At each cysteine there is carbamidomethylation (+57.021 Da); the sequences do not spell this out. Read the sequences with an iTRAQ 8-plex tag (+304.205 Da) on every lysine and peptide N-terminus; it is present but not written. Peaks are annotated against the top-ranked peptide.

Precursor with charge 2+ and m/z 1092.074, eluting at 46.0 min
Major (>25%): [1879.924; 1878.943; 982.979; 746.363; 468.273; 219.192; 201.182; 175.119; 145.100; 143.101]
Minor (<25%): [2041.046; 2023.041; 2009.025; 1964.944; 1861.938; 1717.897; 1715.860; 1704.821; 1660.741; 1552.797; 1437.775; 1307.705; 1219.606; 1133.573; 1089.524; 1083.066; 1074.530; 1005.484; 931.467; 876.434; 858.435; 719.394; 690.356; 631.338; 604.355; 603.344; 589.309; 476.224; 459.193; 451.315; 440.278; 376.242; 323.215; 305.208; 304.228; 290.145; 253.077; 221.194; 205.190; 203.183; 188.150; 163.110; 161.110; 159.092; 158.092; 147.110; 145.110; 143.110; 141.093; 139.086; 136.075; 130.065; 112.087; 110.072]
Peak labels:
mz,ion
175.119,y1
290.145,y2
476.224,y3
589.309,y4
690.356,y5
876.434,y6
1005.484,y7
1437.775,y8
719.394,y8^2+
1552.797,y9
1715.860,y10
858.435,y10^2+
468.273,b1
631.338,b2
746.363,b3
1307.705,b5
2009.025,b10
158.092,y1-17
459.193,y3-17
440.278,a1
603.344,a2
1083.066,p-18^2+
112.087,imm(R-17)
136.075,imm(Y)
159.092,imm(W)
ID: YYDKEWTLWDR (confidence 99%)
Mods: only the fixed ones
Molecular formula: C89[13C]14H147N23[15N]2O27
Calculated mass: 2182.1309 Da
Explained intensity: 43%
Bond coverage: 10 of 10
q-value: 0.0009
Organism: Penaeus vannamei
Order not shown by the fragments: none

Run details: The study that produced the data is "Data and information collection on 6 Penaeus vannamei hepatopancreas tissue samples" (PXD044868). Sample origin: Penaeus vannamei. Shrimp (Penaeus vannamei) were injected with dsRNA against interferon regulatory factor (PvIRF) or control EGFP dsRNA, then infected with white spot syndrome virus 12 h later. Hepatopancreas was collected 12 h after infection, pooled into three subgroups per group, and profiled by iTRAQ quantitative proteomics. Sample conditions: material: hepatopancreas; treatment: white spot syndrome virus infection; time: 12 h post infection. Proteolysis: trypsin. The measurements were made on Q Exactive HF.